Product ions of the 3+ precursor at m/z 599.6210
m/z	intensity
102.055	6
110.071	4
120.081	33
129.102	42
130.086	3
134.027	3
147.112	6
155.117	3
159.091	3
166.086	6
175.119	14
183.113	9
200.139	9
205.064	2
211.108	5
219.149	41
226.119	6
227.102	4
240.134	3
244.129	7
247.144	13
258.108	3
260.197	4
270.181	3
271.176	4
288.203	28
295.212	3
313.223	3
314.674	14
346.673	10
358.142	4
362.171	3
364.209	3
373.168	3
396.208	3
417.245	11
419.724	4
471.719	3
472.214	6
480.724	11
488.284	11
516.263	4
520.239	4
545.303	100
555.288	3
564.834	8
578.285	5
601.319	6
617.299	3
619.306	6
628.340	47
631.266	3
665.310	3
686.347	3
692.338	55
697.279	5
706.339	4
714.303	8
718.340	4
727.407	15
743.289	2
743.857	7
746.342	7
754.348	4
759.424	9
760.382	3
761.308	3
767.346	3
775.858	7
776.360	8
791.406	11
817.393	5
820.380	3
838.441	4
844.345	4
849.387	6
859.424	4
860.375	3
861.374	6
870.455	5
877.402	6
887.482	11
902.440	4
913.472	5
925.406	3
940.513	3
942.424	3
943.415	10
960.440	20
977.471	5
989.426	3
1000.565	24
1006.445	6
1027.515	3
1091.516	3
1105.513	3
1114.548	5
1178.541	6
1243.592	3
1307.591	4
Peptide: VFDKESNGT(fo)VM(ox)GAELR 0.90
Modified residues: formylation on T9 and oxidation on M11
Error: +0.1 ppm
Explained intensity: 68%
Cleavages seen: 15 of 15
Source protein: Myosin light chain 4 (MYL4, P12829)
Taxon: Homo sapiens
Residues the ladder does not order: none
Peak annotations:
175.119: y1
288.203: y2
417.245: y3
488.284: y4
545.303: y5
692.338: y6
346.673: y6^2
791.406: y7
396.208: y7^2
977.471: y9
1091.516: y10
1178.541: y11
1307.591: y12
718.340: y13^2
775.858: y14^2
849.387: y15^2
247.144: b2
362.171: b3
619.306: b5
706.339: b6
820.380: b7
877.402: b8
1006.445: b9
1105.513: b10
271.176: y2-NH3
628.340: y6-CH4SO
314.674: y6-CH4SO^2
727.407: y7-CH4SO
364.209: y7-CH4SO^2
902.440: y8-H2O
913.472: y9-CH4SO
960.440: y9-NH3
480.724: y9-NH3^2
1027.515: y10-CH4SO
1114.548: y11-CH4SO
1243.592: y12-CH4SO
686.347: y13-CH4SO^2
743.857: y14-CH4SO^2
767.346: y14-NH3^2
817.393: y15-CH4SO^2
860.375: b8-NH3
989.426: b9-NH3
219.149: a2
578.285: precursor-CH4SO^3
205.064: int(M(ox)G)
244.129: int(DK)
258.108: int(GAE)
520.239: int(FDKE)
102.055: imm E
120.081: imm F
776.360: y14^2 iso1

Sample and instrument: The sample originates from Homo sapiens. The proteins were cleaved with trypsin. Spectra were acquired by HCD fragmentation; the instrument was Q Exactive.